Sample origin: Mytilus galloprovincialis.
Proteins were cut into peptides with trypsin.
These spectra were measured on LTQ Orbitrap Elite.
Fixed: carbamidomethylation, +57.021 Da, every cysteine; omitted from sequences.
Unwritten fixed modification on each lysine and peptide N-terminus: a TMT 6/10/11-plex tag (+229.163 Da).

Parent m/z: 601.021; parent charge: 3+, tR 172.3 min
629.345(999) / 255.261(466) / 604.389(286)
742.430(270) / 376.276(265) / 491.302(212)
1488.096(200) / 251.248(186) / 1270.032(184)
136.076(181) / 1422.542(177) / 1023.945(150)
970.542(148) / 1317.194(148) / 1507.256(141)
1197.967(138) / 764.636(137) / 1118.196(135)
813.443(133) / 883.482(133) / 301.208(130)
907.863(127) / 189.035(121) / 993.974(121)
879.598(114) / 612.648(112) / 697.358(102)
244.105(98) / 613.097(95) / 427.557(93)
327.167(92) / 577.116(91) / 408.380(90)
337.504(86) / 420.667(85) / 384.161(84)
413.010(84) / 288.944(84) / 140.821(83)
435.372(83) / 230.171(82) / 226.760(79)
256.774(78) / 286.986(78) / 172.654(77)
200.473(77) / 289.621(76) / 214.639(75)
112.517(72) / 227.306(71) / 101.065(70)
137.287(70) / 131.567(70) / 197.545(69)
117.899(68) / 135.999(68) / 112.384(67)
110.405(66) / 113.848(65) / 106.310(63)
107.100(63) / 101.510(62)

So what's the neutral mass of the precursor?
Using (m/z − 1.00728) × 3, the mass is 1800.041 Da.

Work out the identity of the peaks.
y1 +K 376.276 | y2 +D 491.302 | y3 +L 604.389 | b1 +A 301.208 | b4 +VND 629.345 | b5 +L 742.430 | b7 +VE 970.542 | tag ion 230.171

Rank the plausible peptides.
AVNDLVENILDK (confidence 99%)

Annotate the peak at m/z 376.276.
Identity of m/z 376.276: y1 - the last residue (K), charge 1+.

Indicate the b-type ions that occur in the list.
b1, b4, b5 and b7.

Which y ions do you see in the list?
y1, y2 and y3.